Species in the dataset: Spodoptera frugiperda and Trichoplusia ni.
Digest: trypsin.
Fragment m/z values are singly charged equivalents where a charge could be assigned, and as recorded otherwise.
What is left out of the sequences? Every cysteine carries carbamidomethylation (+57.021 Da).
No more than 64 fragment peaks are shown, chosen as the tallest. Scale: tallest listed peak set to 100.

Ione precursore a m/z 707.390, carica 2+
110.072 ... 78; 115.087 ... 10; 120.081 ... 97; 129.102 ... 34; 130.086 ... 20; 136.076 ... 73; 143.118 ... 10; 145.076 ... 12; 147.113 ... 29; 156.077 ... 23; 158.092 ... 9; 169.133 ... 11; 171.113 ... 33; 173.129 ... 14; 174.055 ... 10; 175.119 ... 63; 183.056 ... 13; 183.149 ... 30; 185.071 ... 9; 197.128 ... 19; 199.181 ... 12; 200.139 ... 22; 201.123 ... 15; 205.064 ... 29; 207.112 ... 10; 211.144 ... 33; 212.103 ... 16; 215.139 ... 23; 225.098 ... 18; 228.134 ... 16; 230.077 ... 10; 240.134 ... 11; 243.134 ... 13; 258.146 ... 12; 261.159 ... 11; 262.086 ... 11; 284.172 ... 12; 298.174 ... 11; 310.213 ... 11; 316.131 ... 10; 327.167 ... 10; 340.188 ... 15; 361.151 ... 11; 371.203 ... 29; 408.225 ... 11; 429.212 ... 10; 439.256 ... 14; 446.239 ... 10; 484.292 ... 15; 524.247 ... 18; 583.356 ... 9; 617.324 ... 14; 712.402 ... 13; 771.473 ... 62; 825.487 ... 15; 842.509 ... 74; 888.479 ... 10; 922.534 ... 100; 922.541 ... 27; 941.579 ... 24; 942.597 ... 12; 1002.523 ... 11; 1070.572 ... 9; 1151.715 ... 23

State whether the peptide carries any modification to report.
No modifications to list.

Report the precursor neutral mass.
1412.765 Da, found by subtracting 1.00728 from the m/z and multiplying the difference by 2.

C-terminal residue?
It is lysine (K).

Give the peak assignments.
imm(H) 110.072; imm(F) 120.081; y1-H2O 129.102; y1-NH3 130.086; a2 143.118; y1 147.113; b2 171.113; b3-H2O 240.134; b3 258.146; y2 284.172; b4-H2O 327.167; PLE internal 340.188; y3 371.203; PLEV internal 439.256; y4 484.292; y5 583.356; y6 712.402; y7 825.487; y8 922.534

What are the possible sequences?
LGSSFPLEVISHK (very strong, 99%)

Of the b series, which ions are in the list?
b2 and b3.